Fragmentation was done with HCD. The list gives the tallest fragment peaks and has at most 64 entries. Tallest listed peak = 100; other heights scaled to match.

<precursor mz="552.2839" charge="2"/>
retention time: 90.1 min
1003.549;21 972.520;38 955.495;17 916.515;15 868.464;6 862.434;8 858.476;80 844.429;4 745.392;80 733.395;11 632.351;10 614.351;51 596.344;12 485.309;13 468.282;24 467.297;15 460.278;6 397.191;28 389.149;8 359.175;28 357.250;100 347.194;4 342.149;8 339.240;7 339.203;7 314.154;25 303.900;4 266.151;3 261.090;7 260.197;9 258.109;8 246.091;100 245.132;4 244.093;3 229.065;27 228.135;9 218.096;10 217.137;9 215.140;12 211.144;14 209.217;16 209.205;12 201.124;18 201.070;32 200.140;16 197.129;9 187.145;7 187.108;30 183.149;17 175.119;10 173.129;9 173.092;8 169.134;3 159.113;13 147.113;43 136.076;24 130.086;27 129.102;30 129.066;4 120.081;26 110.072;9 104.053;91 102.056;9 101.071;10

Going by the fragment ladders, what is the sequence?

The neutral mass calculated from the precursor m/z 552.2839 and charge 2+ is 1102.553 Da.

Series: y; read from: C-terminus; start: water plus a proton (19.018):
y1 147.113: +128.095 = K
y2 260.197: +113.084 = L/I
y3 357.250: +97.053 = P
y4 485.309: +128.059 = Q
y5 614.351: +129.042 = E
y6 745.392: +131.041 = M
y7 858.476: +113.084 = L/I
y8 972.520: +114.044 = N
Remaining mass between the last y ion and MH+: 131.04 = M

The b ladder begins at 1.007 (a proton) and is read from the N-terminus:
b2 246.091: +245.084 = possibly M + N (order not shown)
b3 359.175: +113.084 = L/I

MNLMEQPIK matches; calculated mass 1102.551 Da. The ladders do not distinguish L from I.

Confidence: 99%
Fragment matches:
ion	m/z
immonium Q	101.071
immonium E	102.056
immonium M	104.053
y1-H2O	129.102
y1-NH3	130.086
y1	147.113
internal PI-CO	183.149
internal NL-CO	200.140
internal PI	211.144
internal LM-CO	217.137
a2	218.096
internal NL	228.135
b2-NH3	229.065
internal LM	245.132
b2	246.091
internal EQ	258.109
y2	260.197
internal ME	261.090
internal QPI	339.203
y3-H2O	339.240
b3-NH3	342.149
y3	357.250
b3	359.175
internal MEQ	389.149
y4-H2O	467.297
y4-NH3	468.282
y4	485.309
y5-H2O	596.344
y5	614.351
y6	745.392
y7	858.476
y8-NH3	955.495
y8	972.520